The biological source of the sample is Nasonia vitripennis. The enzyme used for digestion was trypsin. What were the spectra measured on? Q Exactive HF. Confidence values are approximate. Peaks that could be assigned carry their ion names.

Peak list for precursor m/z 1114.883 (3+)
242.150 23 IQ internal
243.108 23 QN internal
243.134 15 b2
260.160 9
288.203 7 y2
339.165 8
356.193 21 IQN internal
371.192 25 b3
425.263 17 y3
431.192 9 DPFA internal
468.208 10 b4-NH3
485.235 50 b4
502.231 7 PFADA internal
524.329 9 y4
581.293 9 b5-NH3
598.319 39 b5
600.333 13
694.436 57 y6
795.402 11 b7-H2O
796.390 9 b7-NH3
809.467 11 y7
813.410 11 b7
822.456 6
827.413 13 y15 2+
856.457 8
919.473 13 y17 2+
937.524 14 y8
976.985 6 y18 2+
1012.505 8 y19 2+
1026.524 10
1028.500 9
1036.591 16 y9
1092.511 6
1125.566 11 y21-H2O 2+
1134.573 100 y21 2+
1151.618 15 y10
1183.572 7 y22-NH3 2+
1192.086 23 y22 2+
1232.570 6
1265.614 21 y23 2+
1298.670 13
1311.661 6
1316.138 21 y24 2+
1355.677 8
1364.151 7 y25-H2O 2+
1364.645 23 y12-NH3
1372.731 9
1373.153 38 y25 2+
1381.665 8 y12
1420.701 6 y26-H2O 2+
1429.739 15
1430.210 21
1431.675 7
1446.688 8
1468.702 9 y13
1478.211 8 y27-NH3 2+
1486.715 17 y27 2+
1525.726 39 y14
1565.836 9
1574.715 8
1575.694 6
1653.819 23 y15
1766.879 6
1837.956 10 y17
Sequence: [+42.0106]-SIQNLNTFDPFADAIKGSDDDVQDGLVHIR
Estimated confidence: 0.99
Elemental formula: C145H224N40O51
Intensity explained: 81%
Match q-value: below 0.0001
Taxon: Nasonia vitripennis
Residues whose order the peaks leave open: S1-I2, P10-F11, A14-I15, G25-L26, I29-R30